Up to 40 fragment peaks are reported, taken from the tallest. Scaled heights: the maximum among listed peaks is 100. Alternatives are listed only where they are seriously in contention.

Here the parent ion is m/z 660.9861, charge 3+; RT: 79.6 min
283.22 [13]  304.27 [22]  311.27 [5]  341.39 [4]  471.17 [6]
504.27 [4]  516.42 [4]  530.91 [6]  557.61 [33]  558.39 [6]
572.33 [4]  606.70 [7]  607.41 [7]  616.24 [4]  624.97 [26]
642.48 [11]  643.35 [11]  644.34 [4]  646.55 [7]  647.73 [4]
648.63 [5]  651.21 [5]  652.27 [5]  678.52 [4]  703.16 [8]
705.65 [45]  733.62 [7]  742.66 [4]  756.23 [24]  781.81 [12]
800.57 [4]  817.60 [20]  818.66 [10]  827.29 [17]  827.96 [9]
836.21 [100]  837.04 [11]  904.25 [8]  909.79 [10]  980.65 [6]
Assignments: y4 (516.42), y6 (800.57), y8²⁺ (530.91), y11²⁺ (705.65), y12²⁺ (756.23), y13²⁺ (836.21), y13³⁺ (557.61), y14²⁺ (909.79), b2 (311.27), b3 (471.17), b4 (572.33), b11²⁺ (733.62), a2 (283.22)
Rank 1: YFC(+57.02)TPHDFLHFLLDR
Confidence: 0.99
Close rivals: none
PTMs: carbamidomethylation on C3
Elemental formula: C94H129N23O23S
Precursor mass error: +0.6 ppm
Share of listed intensity explained: 52%
Cleavages seen: 7 of 14
Species: Mus musculus
Measured neutral mass: 1979.936 Da

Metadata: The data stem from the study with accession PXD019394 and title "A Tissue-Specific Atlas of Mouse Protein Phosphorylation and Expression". Origin (species): Mus musculus. The sample: run type: fraction series; material: brain; extract: whole proteome, in-gel tryptic digest; fraction: 3. Digestion was done with trypsin. Spectra from LTQ Orbitrap, fragmentation method CID. The fragment scans are low resolution (about ±0.5 m/z).